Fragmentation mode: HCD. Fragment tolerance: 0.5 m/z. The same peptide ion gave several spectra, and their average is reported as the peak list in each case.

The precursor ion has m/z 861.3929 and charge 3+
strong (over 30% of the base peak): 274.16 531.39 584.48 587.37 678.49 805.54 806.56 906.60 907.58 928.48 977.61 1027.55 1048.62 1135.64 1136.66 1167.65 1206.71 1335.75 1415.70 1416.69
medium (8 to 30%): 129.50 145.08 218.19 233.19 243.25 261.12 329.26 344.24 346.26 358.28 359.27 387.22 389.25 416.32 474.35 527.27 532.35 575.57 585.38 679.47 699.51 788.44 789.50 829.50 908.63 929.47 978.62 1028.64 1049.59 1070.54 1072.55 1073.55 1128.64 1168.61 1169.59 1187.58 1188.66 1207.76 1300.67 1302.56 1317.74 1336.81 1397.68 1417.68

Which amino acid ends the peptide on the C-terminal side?
Lysine (K)

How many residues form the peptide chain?
Residues: 23.

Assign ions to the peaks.
y2 218.19; y3 346.26; y4 474.35; y5 531.39; y6 678.49; y8 907.58; y9 1070.54; y10 1167.65; y12 1397.68; b3 344.24; b5 587.37; b8 928.48; b9 1027.55; b10 1128.64; b12 1300.67; b13 1415.70; y3-NH3 329.26; y7-H2O 788.44; y7-NH3 789.50; b15-H2O(2+) 829.50; y10(2+) or b11-H2O(2+) 584.48; y12(2+) or b13-H2O(2+) 699.51; y5 M+1 532.35; y6 M+1 679.47; y8 M+1 908.63; b8 M+1 929.47; b9 M+1 1028.64; y10 M+1 1168.61; b13 M+1 1416.69

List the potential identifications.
{"IDDSRPEDVTGDDPYTQFGQQAK": "very strong"}

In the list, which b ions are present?
b3, b5, b8, b9, b10, b12 and b13.

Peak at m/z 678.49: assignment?
Assignment for m/z 678.49: y6, i.e. the last 6 residues (FGQQAK), charge 1+.

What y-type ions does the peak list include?
y2, y3, y4, y5, y6, y8, y9, y10 and y12.